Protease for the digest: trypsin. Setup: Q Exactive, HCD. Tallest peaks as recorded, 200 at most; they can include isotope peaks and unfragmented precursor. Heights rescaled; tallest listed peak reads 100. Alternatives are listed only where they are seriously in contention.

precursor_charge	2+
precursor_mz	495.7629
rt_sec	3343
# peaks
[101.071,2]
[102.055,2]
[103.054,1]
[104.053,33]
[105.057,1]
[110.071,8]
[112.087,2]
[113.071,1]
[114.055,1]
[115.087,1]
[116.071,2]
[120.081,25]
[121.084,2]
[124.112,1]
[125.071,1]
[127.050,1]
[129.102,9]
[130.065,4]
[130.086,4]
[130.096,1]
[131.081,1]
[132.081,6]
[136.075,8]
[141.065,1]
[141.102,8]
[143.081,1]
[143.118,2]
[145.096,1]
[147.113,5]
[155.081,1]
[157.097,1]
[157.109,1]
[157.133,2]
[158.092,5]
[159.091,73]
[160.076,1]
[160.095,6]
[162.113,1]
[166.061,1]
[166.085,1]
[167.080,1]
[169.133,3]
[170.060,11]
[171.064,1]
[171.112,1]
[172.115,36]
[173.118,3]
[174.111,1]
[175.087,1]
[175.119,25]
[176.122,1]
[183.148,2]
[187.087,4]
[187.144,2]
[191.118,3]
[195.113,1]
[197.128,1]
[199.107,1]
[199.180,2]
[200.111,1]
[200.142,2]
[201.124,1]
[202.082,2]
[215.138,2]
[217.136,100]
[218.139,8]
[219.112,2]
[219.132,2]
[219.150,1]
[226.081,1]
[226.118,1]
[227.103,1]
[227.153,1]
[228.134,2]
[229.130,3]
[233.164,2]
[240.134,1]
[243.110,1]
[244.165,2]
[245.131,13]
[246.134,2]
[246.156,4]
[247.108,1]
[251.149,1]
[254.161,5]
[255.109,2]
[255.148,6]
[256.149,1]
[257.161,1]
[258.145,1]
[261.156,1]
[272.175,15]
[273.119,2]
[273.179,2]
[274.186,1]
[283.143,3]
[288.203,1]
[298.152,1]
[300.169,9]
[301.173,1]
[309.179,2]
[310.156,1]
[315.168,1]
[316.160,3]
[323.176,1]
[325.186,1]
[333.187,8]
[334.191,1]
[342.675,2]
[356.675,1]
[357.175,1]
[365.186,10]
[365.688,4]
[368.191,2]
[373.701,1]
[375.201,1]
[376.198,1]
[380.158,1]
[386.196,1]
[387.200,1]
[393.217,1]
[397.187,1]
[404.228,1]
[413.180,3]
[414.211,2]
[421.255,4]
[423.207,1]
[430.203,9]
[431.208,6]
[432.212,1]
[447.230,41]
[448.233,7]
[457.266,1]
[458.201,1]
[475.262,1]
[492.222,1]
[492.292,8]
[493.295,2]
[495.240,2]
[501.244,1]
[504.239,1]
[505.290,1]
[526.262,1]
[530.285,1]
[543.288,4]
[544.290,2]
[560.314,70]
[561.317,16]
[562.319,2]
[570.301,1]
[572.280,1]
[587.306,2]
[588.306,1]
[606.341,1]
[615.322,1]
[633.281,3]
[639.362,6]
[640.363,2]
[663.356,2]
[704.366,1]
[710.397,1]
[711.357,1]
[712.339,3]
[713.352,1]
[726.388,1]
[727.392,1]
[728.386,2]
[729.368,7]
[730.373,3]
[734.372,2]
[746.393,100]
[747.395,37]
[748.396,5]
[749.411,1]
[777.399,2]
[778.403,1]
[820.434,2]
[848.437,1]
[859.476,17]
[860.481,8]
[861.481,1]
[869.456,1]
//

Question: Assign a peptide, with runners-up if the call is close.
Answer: MLWLNSAR
Posterior probability: 99%

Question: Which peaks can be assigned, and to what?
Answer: [(217.136, "a2"), (746.393, "y6"), (159.091, "imm(W)"), (560.314, "y5"), (447.230, "y4"), (747.395, "y6 13C"), (104.053, "imm(M)"), (175.119, "y1"), (859.476, "y7"), (561.317, "y5 13C"), (272.175, "internal LW-CO"), (245.131, "b2"), (365.186, "y6-NH3^2+"), (300.169, "internal LW"), (430.203, "y4-NH3"), (333.187, "y3"), (218.139, "a2 13C"), (860.481, "y7 13C"), (729.368, "y6-NH3"), (448.233, "y4 13C"), (160.095, "imm(W) 13C"), (748.396, "y6 13C2"), (158.092, "y1-NH3"), (543.288, "y5-NH3"), (246.156, "y2"), (365.688, "y6-NH3^2+ 13C"), (730.373, "y6-NH3 13C"), (316.160, "y3-NH3"), (229.130, "y2-NH3"), (728.386, "y6-H2O"), (273.179, "internal LW-CO 13C"), (112.087, "imm(R-NH3)"), (544.290, "y5-NH3 13C"), (414.211, "internal WLN"), (228.134, "internal LN"), (562.319, "y5 13C2"), (273.119, "internal NSA"), (255.109, "internal NSA-H2O"), (202.082, "internal NS"), (246.134, "b2 13C"), (157.109, "y1-H2O"), (315.168, "internal LNS"), (176.122, "y1 13C"), (301.173, "internal LW 13C"), (861.481, "y7 13C2"), (373.701, "y6^2+"), (501.244, "internal WLNS"), (334.191, "y3 13C"), (105.057, "imm(M) 13C")]